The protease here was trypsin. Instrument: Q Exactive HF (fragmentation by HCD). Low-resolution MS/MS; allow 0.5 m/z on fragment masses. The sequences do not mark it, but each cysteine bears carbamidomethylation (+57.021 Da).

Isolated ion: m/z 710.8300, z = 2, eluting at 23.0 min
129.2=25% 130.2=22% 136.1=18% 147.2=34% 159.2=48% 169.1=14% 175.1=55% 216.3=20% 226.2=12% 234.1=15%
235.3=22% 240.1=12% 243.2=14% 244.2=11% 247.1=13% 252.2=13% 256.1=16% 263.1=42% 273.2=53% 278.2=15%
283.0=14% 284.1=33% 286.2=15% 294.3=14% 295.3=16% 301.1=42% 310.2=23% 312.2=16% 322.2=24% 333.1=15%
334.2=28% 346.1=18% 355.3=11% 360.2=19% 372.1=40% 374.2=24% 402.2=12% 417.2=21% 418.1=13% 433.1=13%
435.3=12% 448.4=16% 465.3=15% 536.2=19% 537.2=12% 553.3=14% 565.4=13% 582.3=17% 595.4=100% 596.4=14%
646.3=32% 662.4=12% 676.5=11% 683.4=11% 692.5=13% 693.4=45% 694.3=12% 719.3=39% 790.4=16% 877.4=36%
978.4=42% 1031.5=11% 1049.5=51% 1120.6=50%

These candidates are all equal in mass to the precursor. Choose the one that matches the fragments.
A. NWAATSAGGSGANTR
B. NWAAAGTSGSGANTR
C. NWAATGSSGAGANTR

Answer: A (NWAATSAGGSGANTR).

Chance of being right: 0.99
Identified fragments: 159.2 is Imm-W, 175.1 is y1, 273.2 is a2, 283.0 is b2-H2O, 284.1 is b2-NH3, 301.1 is b2, 360.2 is y8 2+, 372.1 is b3, 662.4 is y7, 719.3 is y8, 790.4 is y9, 877.4 is y10, 978.4 is y11, 1031.5 is b12, 1049.5 is y12, 1120.6 is y13